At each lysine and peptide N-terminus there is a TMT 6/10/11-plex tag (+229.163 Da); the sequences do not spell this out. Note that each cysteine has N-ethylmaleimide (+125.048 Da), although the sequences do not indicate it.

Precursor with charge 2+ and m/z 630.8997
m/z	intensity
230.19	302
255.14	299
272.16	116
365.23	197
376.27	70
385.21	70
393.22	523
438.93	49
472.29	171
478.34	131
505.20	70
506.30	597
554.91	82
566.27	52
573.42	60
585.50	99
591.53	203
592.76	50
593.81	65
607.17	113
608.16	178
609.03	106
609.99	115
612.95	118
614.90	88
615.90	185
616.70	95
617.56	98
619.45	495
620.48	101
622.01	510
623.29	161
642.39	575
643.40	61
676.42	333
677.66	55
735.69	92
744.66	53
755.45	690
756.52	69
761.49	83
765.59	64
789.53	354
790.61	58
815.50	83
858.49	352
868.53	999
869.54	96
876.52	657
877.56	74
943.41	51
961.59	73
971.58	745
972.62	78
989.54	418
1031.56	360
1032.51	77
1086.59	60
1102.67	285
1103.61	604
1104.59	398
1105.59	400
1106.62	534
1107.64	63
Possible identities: {"YLLGLSLPR": "99%"}
PTMs: only the fixed ones; Calculated monoisotopic mass: 1259.7804 Da; Precursor error: +3.5 ppm; Intensity explained: 64%; Bonds covered: 8 of 8; Precursor neutral mass: 1259.785 Da
Peak labels: y2-NH3 255.14 | y2 272.16 | a1 365.23 | y3 385.21 | b1 393.22 | y4 472.29 | a2 478.34 | b2 506.30 | y5 585.50 | a3 591.53 | b3 619.45 | b3 isotope 620.48 | p-H2O 2+ 622.01 | y6 642.39 | y6 isotope 643.40 | b4 676.42 | y7 755.45 | y7 isotope 756.52 | a5 761.49 | b5 789.53 | b5 isotope 790.61 | b6-H2O 858.49 | y8 868.53 | y8 isotope 869.54 | b6 876.52 | b6 isotope 877.56 | a7 961.59 | b7-H2O 971.58 | b7 989.54 | b8 1086.59

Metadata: Sample origin: Mus musculus. The protein sample was treated with trypsin for digestion. These are CID spectra acquired on LTQ Orbitrap Velos. Expect fragment mass errors of up to 0.5 m/z.